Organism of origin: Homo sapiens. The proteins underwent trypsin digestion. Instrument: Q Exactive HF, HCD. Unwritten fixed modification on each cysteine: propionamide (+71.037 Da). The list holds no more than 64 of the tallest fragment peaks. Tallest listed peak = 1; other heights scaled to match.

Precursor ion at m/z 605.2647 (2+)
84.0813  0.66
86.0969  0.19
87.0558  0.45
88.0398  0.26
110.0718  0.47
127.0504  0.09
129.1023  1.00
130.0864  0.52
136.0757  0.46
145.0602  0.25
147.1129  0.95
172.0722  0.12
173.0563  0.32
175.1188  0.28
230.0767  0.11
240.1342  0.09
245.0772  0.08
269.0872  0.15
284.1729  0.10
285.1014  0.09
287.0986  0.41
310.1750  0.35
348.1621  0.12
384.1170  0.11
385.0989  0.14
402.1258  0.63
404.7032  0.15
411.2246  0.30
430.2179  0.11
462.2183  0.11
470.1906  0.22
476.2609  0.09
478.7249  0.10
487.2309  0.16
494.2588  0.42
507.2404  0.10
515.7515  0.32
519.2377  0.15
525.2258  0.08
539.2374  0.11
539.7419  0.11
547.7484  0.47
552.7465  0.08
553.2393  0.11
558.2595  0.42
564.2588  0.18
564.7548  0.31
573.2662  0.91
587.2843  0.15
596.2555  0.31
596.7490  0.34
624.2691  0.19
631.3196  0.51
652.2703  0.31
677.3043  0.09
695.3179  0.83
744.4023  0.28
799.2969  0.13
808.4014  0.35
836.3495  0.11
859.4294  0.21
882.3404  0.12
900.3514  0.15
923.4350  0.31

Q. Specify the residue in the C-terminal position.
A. K (lysine).

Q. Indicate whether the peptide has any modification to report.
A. Yes. On the peptide: oxidation on M7.

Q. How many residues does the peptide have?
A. 10 residues long.

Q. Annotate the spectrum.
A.
- y1, 147.1129
- y2, 310.1750
- y3, 411.2246
- y4, 558.2595
- y5, 695.3179
- y5++, 348.1621
- y6, 808.4014
- y6++, 404.7032
- y7, 923.4350
- y7++, 462.2183
- y8++, 519.2377
- y9++, 547.7484
- b2, 173.0563
- b3, 287.0986
- b4, 402.1258
- b6, 652.2703
- b7, 799.2969
- b8, 900.3514
- y1-H2O, 129.1023
- y1-NH3, 130.0864
- y4-CH4SO, 494.2588
- y5-CH4SO, 631.3196
- y5-H2O, 677.3043
- y6-CH4SO, 744.4023
- y7-CH4SO, 859.4294
- y7-CH4SO++, 430.2179
- y9-CH4SO++, 515.7515
- y9-NH3++, 539.2374
- b3-H2O, 269.0872
- b4-H2O, 384.1170
- b4-NH3, 385.0989
- b8-CH4SO, 836.3495
- b8-H2O, 882.3404
- a1, 88.0398
- a2, 145.0602
- a6, 624.2691
- parent-CH4SO++, 573.2662
- parent-H2O++, 596.2555
- parent-NH3++, 596.7490
- int(GN), 172.0722
- int(ND), 230.0767
- int(HM(ox)), 285.1014
- imm. K-NH3, 84.0813
- imm. L/I, 86.0969
- imm. N, 87.0558
- imm. H, 110.0718
- imm. Y, 136.0757
- y9-NH3++ isotope, 539.7419

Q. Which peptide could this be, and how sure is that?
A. DGNDLHM(ox)TYK [99%]

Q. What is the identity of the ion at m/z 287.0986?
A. Assignment for m/z 287.0986: b3, i.e. the first 3 residues (DGN), charge 1+.

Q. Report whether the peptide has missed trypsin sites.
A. Zero missed sites.

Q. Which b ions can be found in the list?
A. b2, b3, b4, b6, b7 and b8.